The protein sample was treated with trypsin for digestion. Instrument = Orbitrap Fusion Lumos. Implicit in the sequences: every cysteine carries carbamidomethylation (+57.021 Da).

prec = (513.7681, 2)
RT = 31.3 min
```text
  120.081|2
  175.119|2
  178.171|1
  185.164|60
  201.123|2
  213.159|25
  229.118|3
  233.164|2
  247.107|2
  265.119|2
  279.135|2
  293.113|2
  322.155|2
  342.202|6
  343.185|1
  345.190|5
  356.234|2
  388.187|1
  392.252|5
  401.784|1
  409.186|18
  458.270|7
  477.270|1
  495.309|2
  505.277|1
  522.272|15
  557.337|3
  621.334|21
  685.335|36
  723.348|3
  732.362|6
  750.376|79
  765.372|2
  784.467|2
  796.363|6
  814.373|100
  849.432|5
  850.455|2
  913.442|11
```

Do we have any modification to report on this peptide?
Yes, namely oxidation on M7.

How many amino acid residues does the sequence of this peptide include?
Residue count: 8.

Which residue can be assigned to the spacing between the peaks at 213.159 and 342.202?
Between the peaks lies a gap of 129.043, matching glutamate (E), for which the residue mass is 129.043.

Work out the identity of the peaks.
y1 +R = 175.119, y2 +M[Oxidation] = 322.155, y3 +S = 409.186, y4 +L = 522.272, y5 +Y = 685.335, y6 +E = 814.373, y7 +V = 913.442, b2 +LV = 213.159, b3 +E = 342.202, y3-64 = 345.190, y4-64 = 458.270, y5-64 = 621.334, y6-64 = 750.376, y6-18 = 796.363, a2 = 185.164, LS internal = 201.123, VE internal = 229.118, EY-28 internal = 265.119, EY internal = 293.113

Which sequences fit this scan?
LVEYLSM[Oxidation]R
Confidence in the match: almost certain, 99%
Other candidates: -

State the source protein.
Ferritin heavy chain (Fer1HCH, Q7KRU8), residues 94 to 101; number of other genes with the same peptide: 1.